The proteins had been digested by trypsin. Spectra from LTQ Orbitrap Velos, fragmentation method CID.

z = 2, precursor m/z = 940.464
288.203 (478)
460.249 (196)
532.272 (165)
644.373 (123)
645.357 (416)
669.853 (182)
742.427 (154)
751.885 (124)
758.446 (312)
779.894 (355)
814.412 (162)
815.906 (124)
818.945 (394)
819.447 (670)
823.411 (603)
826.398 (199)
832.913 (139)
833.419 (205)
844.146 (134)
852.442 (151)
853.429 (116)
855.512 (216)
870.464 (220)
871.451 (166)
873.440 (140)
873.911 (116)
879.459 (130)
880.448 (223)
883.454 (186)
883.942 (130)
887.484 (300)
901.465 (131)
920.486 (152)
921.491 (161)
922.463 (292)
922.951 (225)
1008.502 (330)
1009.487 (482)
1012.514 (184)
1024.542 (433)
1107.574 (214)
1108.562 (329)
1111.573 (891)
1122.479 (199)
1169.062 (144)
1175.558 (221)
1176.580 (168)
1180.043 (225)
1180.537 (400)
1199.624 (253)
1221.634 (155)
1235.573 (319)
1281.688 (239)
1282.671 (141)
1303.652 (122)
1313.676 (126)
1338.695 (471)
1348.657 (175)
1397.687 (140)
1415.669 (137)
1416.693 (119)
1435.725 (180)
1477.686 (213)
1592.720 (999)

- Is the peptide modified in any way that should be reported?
  Yes, deamidation on Q11.

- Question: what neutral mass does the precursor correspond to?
  1878.913 Da; that is (m/z − 1.00728) times 2.

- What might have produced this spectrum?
  SFSGYGGLSHQ(deam)ILEDLR, very strong

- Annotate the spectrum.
  288.20 (y2), 532.27 (y4), 645.36 (y5), 669.85 (y12^2), 758.45 (y6), 779.89 (y14^2), 814.41 (y15-18^2), 823.41 (y15^2), 870.46 (y7-17), 887.48 (y7), 1024.54 (y8), 1111.57 (y9), 1122.48 (b11), 1235.57 (b12), 1281.69 (y11), 1338.70 (y12), 1348.66 (b13), 1477.69 (b14), 1592.72 (b15)

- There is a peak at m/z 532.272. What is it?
  The m/z 532.272 peak is y4, meaning the last 4 residues (EDLR), charge 1+.